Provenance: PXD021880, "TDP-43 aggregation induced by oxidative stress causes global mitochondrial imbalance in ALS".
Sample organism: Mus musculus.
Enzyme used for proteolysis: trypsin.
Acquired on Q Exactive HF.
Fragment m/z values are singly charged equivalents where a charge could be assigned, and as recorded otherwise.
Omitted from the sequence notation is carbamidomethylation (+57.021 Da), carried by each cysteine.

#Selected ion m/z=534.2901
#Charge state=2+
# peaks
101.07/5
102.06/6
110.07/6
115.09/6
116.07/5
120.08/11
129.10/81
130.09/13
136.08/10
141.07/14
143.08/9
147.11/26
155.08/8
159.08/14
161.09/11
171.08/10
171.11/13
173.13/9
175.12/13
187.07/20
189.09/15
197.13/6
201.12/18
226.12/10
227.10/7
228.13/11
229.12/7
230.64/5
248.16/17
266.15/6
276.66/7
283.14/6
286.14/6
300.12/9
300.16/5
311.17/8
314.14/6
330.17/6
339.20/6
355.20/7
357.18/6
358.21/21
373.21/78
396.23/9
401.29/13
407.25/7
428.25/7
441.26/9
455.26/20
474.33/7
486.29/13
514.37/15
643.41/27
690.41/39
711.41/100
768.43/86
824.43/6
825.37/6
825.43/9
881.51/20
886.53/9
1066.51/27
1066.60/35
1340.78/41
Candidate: ADLGPQLPEK (0.99)
Modifications: none | Calculated mass: 1066.5659 Da | Precursor mass error: -0.2 ppm | Matched intensity: 48% | Cleavages seen: 6 of 9 | Source protein: Lysine-rich nucleolar protein 1 (Knop1, Q9Z2Q2) | Residues: 8-17 | Protein's organism: Mus musculus | Residues the ladder does not order: A1-D2, P5-Q6, P8-E9
Ions assigned: imm. Q (101.07), imm. E (102.06), y1-H2O (129.10), y1-NH3 (130.09), y1 (147.11), a2 (159.08), b2 (187.07), GPQ internal (283.14), DLG internal (286.14), b3 (300.16), PQL internal (339.20), y3-H2O (355.20), b4 (357.18), y3 (373.21), LGPQ internal (396.23), y8++ (441.26), y4 (486.29), y6 (711.41), y7 (768.43), y8 (881.51)